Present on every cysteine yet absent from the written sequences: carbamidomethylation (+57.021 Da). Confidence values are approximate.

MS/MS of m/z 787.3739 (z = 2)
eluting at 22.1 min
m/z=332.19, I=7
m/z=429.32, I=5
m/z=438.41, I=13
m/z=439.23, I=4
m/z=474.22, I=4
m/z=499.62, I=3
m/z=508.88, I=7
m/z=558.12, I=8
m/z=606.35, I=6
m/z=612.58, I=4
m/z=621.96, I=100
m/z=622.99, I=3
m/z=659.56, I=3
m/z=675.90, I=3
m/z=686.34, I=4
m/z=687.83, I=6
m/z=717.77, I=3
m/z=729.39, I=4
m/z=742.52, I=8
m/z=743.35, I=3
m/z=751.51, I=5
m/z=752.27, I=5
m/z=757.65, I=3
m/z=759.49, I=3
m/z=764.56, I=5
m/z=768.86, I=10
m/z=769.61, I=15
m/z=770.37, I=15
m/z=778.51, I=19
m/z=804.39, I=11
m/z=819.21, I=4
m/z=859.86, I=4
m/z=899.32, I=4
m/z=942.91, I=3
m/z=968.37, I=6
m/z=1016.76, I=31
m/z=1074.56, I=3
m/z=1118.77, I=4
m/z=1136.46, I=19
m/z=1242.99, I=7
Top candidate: DSEPEPDPTPAPPPK
ID confidence: firm
Elemental formula: C69H104N16O26
Calculated mass: 1572.7308 Da
Intensity explained: 66%
Observed mass: 1572.733 Da
Residues the ladder does not order: D1-S2, P6-D7, P8-T9, P10-A11, P12-K15
Assigned peaks: y4 438.41, y6 +PA 606.35, y8 +PT 804.39, y10 +PD 1016.76, y10^2 508.88, y12^2 +PE 621.96, y13^2 +E 686.34, b3 +DSE 332.19, b4 +P 429.32, b5 +E 558.12, b9 968.37, b11 +PA 1136.46, b7-H2O 752.27, p-H2O^2 778.51, y4 isotope 439.23

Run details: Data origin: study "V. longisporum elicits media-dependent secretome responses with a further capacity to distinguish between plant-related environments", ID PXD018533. Material from Verticillium longisporum was analysed. Conditions of this sample: strain: Vl43; material: culture supernatant (exoproteome); medium: simulated xylem medium; time: 4 days in test medium after 4 days pre-culture. Protease for the digest: trypsin. Fragmentation: CID; instrument: LTQ Orbitrap Velos. Fragment masses are of low resolution, good to about 0.5 m/z.